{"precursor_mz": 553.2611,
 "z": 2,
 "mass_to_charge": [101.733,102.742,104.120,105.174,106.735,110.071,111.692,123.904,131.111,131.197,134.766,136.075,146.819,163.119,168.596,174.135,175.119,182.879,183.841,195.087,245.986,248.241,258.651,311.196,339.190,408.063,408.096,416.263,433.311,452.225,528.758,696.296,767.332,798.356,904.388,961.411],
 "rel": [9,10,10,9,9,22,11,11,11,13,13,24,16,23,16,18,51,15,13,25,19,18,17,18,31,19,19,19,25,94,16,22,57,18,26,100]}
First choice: [iTRAQ4plex]-GHAEDYNR, confident, 98%
PTMs: an iTRAQ 4-plex tag on the N-terminus; Molecular formula: C43[13C]3H68N15[15N]O16; Theoretical neutral mass: 1104.5070 Da; Mass error: +0.6 ppm; Intensity explained: 43%; Backbone bonds with an ion: 5 of 7; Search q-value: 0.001; Measured neutral mass: 1104.508 Da
Ions assigned: 175.119 y1; 452.225 y3; 696.296 y5; 767.332 y6; 904.388 y7; 339.190 b2; 174.135 a1; 311.196 a2; 110.071 imm(H); 136.075 imm(Y)

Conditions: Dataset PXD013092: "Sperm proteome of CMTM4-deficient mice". Species of origin: Mus musculus. Sample details: material: sperm; itraq mix: Cmtm4 knockout and wild type. Peptides were produced with trypsin as the protease. MS instrument: Q Exactive.